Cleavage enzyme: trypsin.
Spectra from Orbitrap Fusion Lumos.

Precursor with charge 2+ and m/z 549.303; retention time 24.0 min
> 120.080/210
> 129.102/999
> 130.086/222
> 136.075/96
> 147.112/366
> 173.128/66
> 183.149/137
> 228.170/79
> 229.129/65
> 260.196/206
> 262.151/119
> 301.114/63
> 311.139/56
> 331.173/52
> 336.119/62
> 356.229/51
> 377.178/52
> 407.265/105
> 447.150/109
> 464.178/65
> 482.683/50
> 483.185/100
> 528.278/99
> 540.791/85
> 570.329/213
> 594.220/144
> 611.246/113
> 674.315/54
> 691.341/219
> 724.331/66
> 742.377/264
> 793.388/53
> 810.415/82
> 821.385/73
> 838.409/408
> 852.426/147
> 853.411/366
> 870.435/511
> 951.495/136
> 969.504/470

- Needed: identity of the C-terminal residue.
  Lysine (K)

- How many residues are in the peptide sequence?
  9 residues.

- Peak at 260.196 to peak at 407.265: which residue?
  The gap amounts to 147.069; the matching residue is phenylalanine (F) at residue mass 147.068.

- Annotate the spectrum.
  120.08 → imm(F)
129.10 → y1-H2O
130.09 → y1-NH3
136.08 → imm(Y)
147.11 → y1
228.17 → b2
260.20 → y2
301.11 → internal-QGD
311.14 → internal-YF
336.12 → internal-GDY
356.23 → b3
407.27 → y3
464.18 → internal-QGDY
483.19 → internal-GDYF
528.28 → b5
540.79 → p-NH3 2+
570.33 → y4
674.32 → b6-NH3
691.34 → b6
742.38 → y6
810.42 → a7
821.39 → b7-NH3
838.41 → b7
852.43 → y7-H2O
853.41 → y7-NH3
870.44 → y7
951.50 → b8
969.50 → y8

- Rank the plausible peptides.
  * KVQGDYFIK (prob. 0.99)